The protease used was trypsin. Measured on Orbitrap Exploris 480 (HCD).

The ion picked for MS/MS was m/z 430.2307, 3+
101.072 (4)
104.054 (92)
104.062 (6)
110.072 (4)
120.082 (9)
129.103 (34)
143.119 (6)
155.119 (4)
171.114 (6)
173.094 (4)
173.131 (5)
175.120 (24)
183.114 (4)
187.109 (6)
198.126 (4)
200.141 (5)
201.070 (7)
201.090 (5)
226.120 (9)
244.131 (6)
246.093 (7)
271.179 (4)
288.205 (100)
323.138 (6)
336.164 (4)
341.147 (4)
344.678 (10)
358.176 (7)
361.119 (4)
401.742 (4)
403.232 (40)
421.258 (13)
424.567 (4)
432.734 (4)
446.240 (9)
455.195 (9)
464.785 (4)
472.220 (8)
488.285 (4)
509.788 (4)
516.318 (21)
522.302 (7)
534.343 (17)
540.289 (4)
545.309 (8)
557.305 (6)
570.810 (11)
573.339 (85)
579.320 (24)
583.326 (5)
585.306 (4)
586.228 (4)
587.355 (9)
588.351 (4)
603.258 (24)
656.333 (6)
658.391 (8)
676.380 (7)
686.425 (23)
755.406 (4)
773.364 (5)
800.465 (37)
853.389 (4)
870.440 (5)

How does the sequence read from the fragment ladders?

Given a precursor m/z of 430.2307 and a charge of 3+, the neutral mass equals 1287.670 Da.

y ladder from the C-terminus, baseline water + proton = 19.018:
y1 175.120: +156.102 = R
y2 288.205: +113.085 = L/I
y3 403.232: +115.027 = D
y4 516.318: +113.086 = L/I
y5 573.339: +57.021 = G
y6 686.425: +113.086 = L/I
y7 800.465: +114.040 = N
Last y ion to MH+: 488.21 = a gap, not read here

b series (read from the N-terminus; start 1.007, a proton):
b2 246.093: +245.086 = a gap that may be M + N (this step gives no order)
b3 361.119: +115.026 = D
b5 603.258: +242.139 = a gap that may be E + L/I, or K + N (this step gives no order)
b7 773.364: +170.106 = a gap that may be A + V, or G + L/I (this step gives no order)

b 361.119 plus y 800.465 differs from the neutral mass plus two protons by 128.10 = K

Partial sequence: {245.086}DKNLGLDLR. L stands for leucine or isoleucine, which have the same mass.

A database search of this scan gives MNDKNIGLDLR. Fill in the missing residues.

245.086 Da is MN, whose residues add up to 245.083.
The whole peptide comes to 1287.661 Da, against 1287.670 measured.

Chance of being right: 99%
Assignments: 104.054 -> immonium M | 143.119 -> int. IG-CO | 171.114 -> int. IG | 175.120 -> y1 | 244.131 -> int. DK | 246.093 -> b2 | 271.179 -> y2-NH3 | 288.205 -> y2 | 358.176 -> int. NDK | 361.119 -> b3 | 403.232 -> y3 | 464.785 -> y8++ | 472.220 -> int. NDKN | 516.318 -> y4 | 522.302 -> y9++ | 570.810 -> y10-NH3++ | 573.339 -> y5 | 579.320 -> y10++ | 586.228 -> b5-NH3 | 603.258 -> b5 | 686.425 -> y6 | 773.364 -> b7 | 800.465 -> y7